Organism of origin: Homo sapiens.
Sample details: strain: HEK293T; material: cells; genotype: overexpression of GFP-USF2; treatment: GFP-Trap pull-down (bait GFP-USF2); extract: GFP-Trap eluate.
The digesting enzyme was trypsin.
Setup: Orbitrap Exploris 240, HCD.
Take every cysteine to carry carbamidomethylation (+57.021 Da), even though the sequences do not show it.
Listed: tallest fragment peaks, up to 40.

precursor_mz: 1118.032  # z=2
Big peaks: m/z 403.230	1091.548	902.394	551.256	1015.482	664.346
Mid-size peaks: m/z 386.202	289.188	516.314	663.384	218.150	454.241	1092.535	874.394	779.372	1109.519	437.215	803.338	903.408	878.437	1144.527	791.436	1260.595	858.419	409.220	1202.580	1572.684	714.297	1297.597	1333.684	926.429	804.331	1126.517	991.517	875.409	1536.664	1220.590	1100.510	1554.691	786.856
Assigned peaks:
218.15 → y2
289.19 → y3
386.20 → y4-NH3
403.23 → y4
409.22 → a4
437.22 → b4
516.31 → y5
551.26 → b5
663.38 → y6
664.35 → b6
714.30 → b13-NH3++
786.86 → b14++
791.44 → y7
803.34 → b7
902.39 → b8
1015.48 → b9
1091.55 → y10
1109.52 → precursor-NH3++
1126.52 → b10-H2O
1144.53 → b10
1202.58 → y11-H2O
1220.59 → y11
1333.68 → y12
1554.69 → b14-H2O
1572.68 → b14
Interpretation: LGEHNIDVLEGNEQFINAAK plus an aluminium ion in place of three protons (+23.958 Da), site not determined, probability 0.90
Taxon: Sus scrofa